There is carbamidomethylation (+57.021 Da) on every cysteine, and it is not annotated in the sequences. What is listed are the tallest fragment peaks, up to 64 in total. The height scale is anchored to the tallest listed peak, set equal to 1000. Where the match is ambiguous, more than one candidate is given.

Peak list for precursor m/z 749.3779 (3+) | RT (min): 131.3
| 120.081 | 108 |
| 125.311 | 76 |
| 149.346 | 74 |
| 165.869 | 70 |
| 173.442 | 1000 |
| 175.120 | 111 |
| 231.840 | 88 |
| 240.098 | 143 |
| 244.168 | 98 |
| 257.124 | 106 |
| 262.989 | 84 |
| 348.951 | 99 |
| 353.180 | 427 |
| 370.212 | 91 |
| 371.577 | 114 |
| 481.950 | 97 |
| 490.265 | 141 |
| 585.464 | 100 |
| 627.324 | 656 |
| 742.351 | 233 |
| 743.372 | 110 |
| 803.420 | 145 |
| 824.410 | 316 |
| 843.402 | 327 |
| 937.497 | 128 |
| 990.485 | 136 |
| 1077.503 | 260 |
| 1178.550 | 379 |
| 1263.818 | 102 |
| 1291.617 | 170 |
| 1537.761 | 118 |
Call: QQLLCAAGLLTSFTN[Deamidated]HTVDR [very strong]
Molecular formula: C96H156N28O32S
Theoretical neutral mass: 2245.1161 Da
Precursor mass error: -1.9 ppm
Species: Mus musculus
Interpreted peaks:
ion	m/z
y1	175.120
y4	490.265
y5	627.324
y6	742.351
y7	843.402
y9	1077.503
y10	1178.550
b2	257.124
b3	370.212
b2-NH3	240.098
b3-NH3	353.180
b8-H2O	824.410
b9-H2O	937.497
parent-H2O+++	743.372
immonium F	120.081

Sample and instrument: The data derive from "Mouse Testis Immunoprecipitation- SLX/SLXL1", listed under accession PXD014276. The sample derives from Mus musculus. Sample details: material: testis lysate; treatment: SLX/SLXL1 antibody immunoprecipitation. The digest was prepared with trypsin. Fragmentation mode: HCD.